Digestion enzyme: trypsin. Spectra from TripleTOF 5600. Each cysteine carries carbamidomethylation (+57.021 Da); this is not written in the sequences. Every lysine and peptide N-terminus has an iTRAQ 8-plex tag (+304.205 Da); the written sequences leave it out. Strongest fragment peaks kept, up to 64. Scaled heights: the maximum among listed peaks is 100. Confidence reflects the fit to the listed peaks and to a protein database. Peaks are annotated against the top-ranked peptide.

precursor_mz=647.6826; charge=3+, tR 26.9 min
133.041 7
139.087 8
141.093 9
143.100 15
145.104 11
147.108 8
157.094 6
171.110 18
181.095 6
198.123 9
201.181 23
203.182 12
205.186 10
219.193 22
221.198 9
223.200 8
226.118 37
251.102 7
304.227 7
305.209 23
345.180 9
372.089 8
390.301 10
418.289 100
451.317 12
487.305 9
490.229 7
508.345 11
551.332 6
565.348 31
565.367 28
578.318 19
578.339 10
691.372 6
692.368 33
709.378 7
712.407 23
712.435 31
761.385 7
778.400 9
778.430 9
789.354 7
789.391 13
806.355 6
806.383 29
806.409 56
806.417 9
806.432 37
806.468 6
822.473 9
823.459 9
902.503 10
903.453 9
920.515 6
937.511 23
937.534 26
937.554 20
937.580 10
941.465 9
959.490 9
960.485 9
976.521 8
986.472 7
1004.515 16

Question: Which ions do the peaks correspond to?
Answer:
| m/z | ion |
|---|---|
| 451.317 | y1 |
| 508.345 | y2 |
| 565.367 | y3 |
| 712.435 | y4 |
| 937.534 | y6 |
| 418.289 | b1 |
| 578.318 | b2 |
| 692.368 | b3 |
| 806.417 | b4 |
| 903.453 | b5 |
| 1004.515 | b6 |
| 823.459 | y5-NH3 |
| 920.515 | y6-NH3 |
| 789.391 | b4-NH3 |
| 390.301 | a1 |
| 976.521 | a6 |
| 305.209 | tag ion |

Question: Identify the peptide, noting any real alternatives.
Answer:
- LCNNPTPQFGGK	99%

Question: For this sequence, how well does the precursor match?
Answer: The mass error is -7.2 ppm, as the calculated m/z is 647.6873.

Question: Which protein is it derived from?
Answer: Thrombospondin 1 (THBS1, A0ABI7YQD1), residues 518 to 529.

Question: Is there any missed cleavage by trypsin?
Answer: No site was missed.